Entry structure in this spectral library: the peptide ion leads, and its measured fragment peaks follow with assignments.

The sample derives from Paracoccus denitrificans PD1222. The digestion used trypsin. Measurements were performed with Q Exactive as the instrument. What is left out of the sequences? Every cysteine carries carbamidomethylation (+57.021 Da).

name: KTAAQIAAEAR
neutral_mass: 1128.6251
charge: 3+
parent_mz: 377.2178
x: [84.045, 84.082, 86.097, 101.072, 102.056, 104.053, 110.072, 112.087, 115.087, 120.081, 127.087, 129.066, 129.103, 143.082, 143.118, 155.082, 157.134, 158.093, 171.149, 173.092, 175.119, 185.129, 185.165, 187.108, 187.144, 189.070, 191.118, 197.129, 201.087, 212.140, 215.140, 229.130, 246.157, 250.646, 272.150, 278.153, 290.150, 303.214, 322.188, 372.189, 372.230, 375.199, 382.219, 387.205, 389.252, 437.216, 446.236, 458.244, 464.758, 465.253, 482.270, 483.258, 487.237, 497.319, 500.285, 517.274, 543.292, 555.300, 565.275, 605.271, 613.367, 622.295, 626.333, 630.359]
relInt: [239, 175, 1000, 195, 65, 331, 74, 43, 104, 154, 66, 43, 87, 99, 30, 35, 35, 46, 27, 69, 260, 29, 27, 99, 351, 32, 28, 31, 50, 51, 30, 51, 317, 27, 74, 34, 29, 113, 199, 27, 90, 128, 74, 39, 96, 28, 364, 89, 50, 32, 39, 96, 31, 37, 169, 316, 38, 40, 31, 28, 70, 207, 44, 62]
annotation: ["immonium E-H2O", "immonium K-NH3", "immonium L/I", "immonium Q", "immonium E", null, null, "immonium R-NH3", "int AA-CO", null, null, null, null, "int AA", null, "int TA-H2O", "int IA-CO", "y1-NH3", null, "int TA", "y1", "int IA", null, null, null, null, null, null, "int AE", "b2-H2O", null, "y2-NH3", "y2", "b5++", null, null, null, null, null, "int TAAQ", null, "y3", null, null, null, null, "y4", null, null, null, "b5-H2O", "b5-NH3", null, null, "b5", "y5", null, null, null, null, "b6", null, null, "y6"]
Confidence: 0.90

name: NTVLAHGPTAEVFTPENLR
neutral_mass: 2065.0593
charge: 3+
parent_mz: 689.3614
x: [143.082, 171.076, 175.120, 176.108, 188.103, 197.129, 198.088, 199.108, 201.087, 201.124, 215.139, 216.098, 219.150, 221.129, 225.124, 243.134, 249.123, 297.156, 314.675, 315.171, 333.156, 341.183, 351.167, 365.198, 369.176, 402.245, 470.240, 483.293, 488.250, 498.238, 516.248, 531.290, 537.272, 546.277, 547.291, 593.269, 596.378, 611.314, 628.342, 636.349, 660.377, 685.362, 693.371, 729.390, 777.392, 781.454, 784.391, 845.456, 858.442, 876.459, 925.996, 962.509, 975.528, 977.519, 992.516, 1072.588, 1073.555, 1074.533, 1091.548, 1104.568, 1136.578, 1190.620, 1374.699, 1430.738]
relInt: [65, 70, 108, 40, 159, 68, 83, 36, 44, 55, 235, 229, 50, 81, 101, 65, 74, 95, 278, 148, 39, 47, 88, 69, 87, 88, 44, 163, 39, 39, 45, 100, 76, 70, 584, 39, 36, 63, 1000, 83, 105, 95, 59, 441, 105, 66, 60, 197, 84, 692, 41, 83, 143, 54, 80, 43, 44, 54, 442, 49, 66, 165, 37, 56]
annotation: [null, null, "y1", null, "a2", null, "b2-H2O", "int PT", "int AE", "int TV", null, "b2", null, "int FT-CO", null, null, "int FT", "b3-H2O", "y5++", "b3", null, null, null, "y6++", null, "y3", null, null, null, null, null, "y4", "b11-H2O++", "b11++", null, null, null, "y5-NH3", "y5", "b6", null, null, "b7", "y6", null, null, "y14++", null, "y7-H2O", "y7", "y17++", "b10", "y8", null, null, null, null, "b11-NH3", "b11", "y9", null, "b12", null, "y13"]
Confidence: 0.99

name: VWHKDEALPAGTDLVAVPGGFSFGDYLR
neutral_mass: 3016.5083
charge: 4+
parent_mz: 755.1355
x: [212.103, 229.118, 246.181, 300.156, 327.167, 331.176, 359.172, 399.728, 423.215, 424.182, 428.195, 429.198, 442.194, 446.205, 446.299, 451.267, 476.260, 490.254, 555.278, 557.294, 608.295, 623.315, 641.866, 654.349, 694.357, 698.403, 710.847, 725.383, 731.446, 753.387, 767.391, 770.380, 795.388, 795.902, 798.449, 802.911, 816.922, 824.455, 838.937, 852.443, 857.417, 866.416, 868.499, 901.978, 902.476, 966.474, 969.555, 979.502, 1004.488, 1005.504, 1050.543, 1061.509, 1065.536, 1082.634, 1118.526, 1134.559, 1149.603, 1152.569, 1211.681, 1215.581, 1247.649, 1265.662, 1282.717, 1364.733]
relInt: [172, 117, 79, 113, 54, 167, 93, 69, 96, 49, 49, 156, 250, 57, 71, 158, 47, 57, 99, 49, 659, 251, 115, 134, 71, 42, 464, 97, 71, 84, 307, 211, 42, 48, 107, 57, 147, 41, 43, 191, 304, 74, 68, 47, 64, 50, 199, 303, 76, 42, 56, 131, 49, 65, 279, 50, 42, 63, 68, 1000, 75, 45, 66, 48]
annotation: ["int PGG", "int DL", null, null, "int PAGT", null, "int PGGF", null, "b3", null, null, "int DEAL", "int PAGTD", "int PGGFS", null, "y3", null, "b8++", "int PAGTDL", null, "y11++", "y5", null, null, null, null, "b13++", null, null, null, "b14++", "y6", "b6", null, null, null, "b15++", null, null, "b16++", "y7", "b7", null, "b17++", "b17++ iso1", null, null, "b8", "y8", null, null, "y9", null, null, "y10", null, null, null, null, "y11", null, null, null, null]
Confidence: 0.99

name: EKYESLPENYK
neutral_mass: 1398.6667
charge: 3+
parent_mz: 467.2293
x: [102.056, 105.067, 115.087, 120.081, 129.103, 130.050, 130.086, 136.076, 143.082, 147.113, 157.097, 171.149, 173.129, 199.108, 199.144, 215.139, 227.103, 231.098, 240.134, 243.134, 244.166, 250.119, 258.145, 259.092, 293.113, 309.153, 309.649, 310.141, 310.177, 312.156, 325.661, 341.146, 345.177, 349.185, 362.135, 380.147, 385.185, 403.197, 407.196, 424.220, 430.231, 471.262, 476.214, 490.230, 504.207, 518.224, 532.237, 535.250, 536.238, 549.300, 553.262, 577.299, 601.259, 618.313, 619.271, 632.307, 637.284, 650.315, 676.367, 678.342, 733.401, 734.400, 776.413, 791.425]
relInt: [150, 46, 83, 112, 511, 53, 85, 292, 68, 144, 50, 94, 49, 84, 51, 64, 203, 51, 152, 51, 330, 68, 79, 53, 90, 67, 64, 66, 114, 50, 686, 358, 82, 49, 47, 69, 51, 55, 49, 230, 49, 71, 136, 82, 87, 51, 47, 94, 73, 200, 223, 119, 108, 53, 199, 49, 107, 1000, 50, 166, 52, 84, 60, 64]
annotation: ["a1", null, null, null, "y1-H2O", null, "y1-NH3", "immonium Y", null, "y1", null, null, null, "int PE-CO", null, null, "int PE", null, "b2-H2O", null, null, null, "b2", null, "int YE", null, null, "b5-H2O++", "y2", null, "y5++", "int PEN", null, null, "int YES-H2O", "int YES", null, "b3-H2O", "y3-NH3", "y3", null, null, null, null, "int PENY", null, "b4-H2O", "y4-H2O", "y4-NH3", null, "y4", null, null, null, "b5-H2O", "y5-H2O", "b5", "y5", null, null, null, null, null, null]
Confidence: 0.99

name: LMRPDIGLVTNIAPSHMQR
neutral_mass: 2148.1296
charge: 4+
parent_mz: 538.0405
x: [157.134, 169.134, 171.113, 173.128, 175.119, 183.113, 183.150, 185.129, 185.166, 186.087, 187.108, 187.144, 200.140, 201.124, 216.098, 228.135, 297.157, 299.062, 299.171, 301.059, 307.160, 315.167, 321.700, 326.172, 329.182, 361.028, 378.184, 383.191, 408.189, 413.703, 417.037, 420.202, 432.258, 434.217, 434.756, 470.244, 505.105, 529.309, 545.342, 556.277, 559.319, 571.275, 577.792, 613.316, 642.394, 658.309, 672.402, 685.310, 726.403, 738.341, 743.439, 755.361, 778.391, 783.419, 826.401, 839.388, 857.391, 868.509, 890.512, 891.474, 896.504, 939.488, 962.503, 995.572]
relInt: [80, 126, 35, 76, 169, 42, 143, 78, 87, 113, 41, 50, 106, 50, 469, 129, 127, 247, 47, 293, 38, 39, 143, 41, 195, 45, 252, 34, 44, 235, 164, 37, 142, 51, 38, 48, 99, 38, 103, 37, 81, 51, 44, 246, 842, 132, 88, 74, 44, 47, 90, 1000, 93, 583, 383, 88, 45, 192, 102, 106, 481, 76, 40, 95]
annotation: ["int IA-CO", null, "int IG", null, "y1", null, null, "int IA", null, null, null, null, "int NI-CO", "b3++", "int TN", "int NI", "int VTN-H2O", null, "int NIA", null, "b5++", "int VTN", null, "int PDI", "int TNI", null, "y6++", "int PDIG", null, "y7++", null, null, null, "y3", null, "y8++", null, null, null, null, null, "y4", "y10++", "b5", null, "y5", null, null, "b6", "y6-NH3", null, "y6", null, "b7", "y7", null, null, "a8", null, null, "b8", "y8", null, "b9"]
Confidence: 0.99

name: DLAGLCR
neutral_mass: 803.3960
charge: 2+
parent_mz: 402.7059
x: [56.051, 66.683, 70.066, 72.082, 74.061, 84.045, 84.082, 86.097, 88.040, 101.072, 102.056, 110.072, 112.088, 115.087, 120.081, 129.066, 129.103, 130.065, 130.087, 133.043, 136.076, 141.102, 143.082, 143.118, 147.113, 156.102, 157.134, 158.093, 159.092, 169.098, 171.113, 175.119, 183.113, 184.097, 185.129, 201.124, 211.107, 224.620, 229.119, 288.203, 300.153, 318.123, 335.150, 359.241, 414.269, 448.233, 485.296, 488.230, 505.256, 559.268, 576.293, 612.300, 692.333]
relInt: [17, 29, 46, 109, 24, 19, 50, 461, 34, 33, 17, 12, 18, 23, 32, 13, 45, 13, 16, 27, 12, 37, 15, 14, 36, 22, 48, 15, 11, 16, 11, 112, 63, 13, 19, 1000, 15, 11, 251, 33, 17, 52, 41, 13, 14, 42, 11, 12, 240, 20, 473, 10, 11]
annotation: [null, null, null, null, null, null, null, "immonium L/I", "a1", "int AG-CO", null, null, "immonium R-NH3", null, null, "int AG", null, null, null, "immonium C(cam)", null, null, null, "int GL-CO", null, null, "int LA-CO", "y1-NH3", null, null, "int GL", "y1", null, null, "int LA", "a2", "b2-H2O", null, "b2", null, "b3", "y2-NH3", "y2", null, null, "y3", null, "y4-NH3", "y4", "y5-NH3", "y5", null, null]
Confidence: 0.99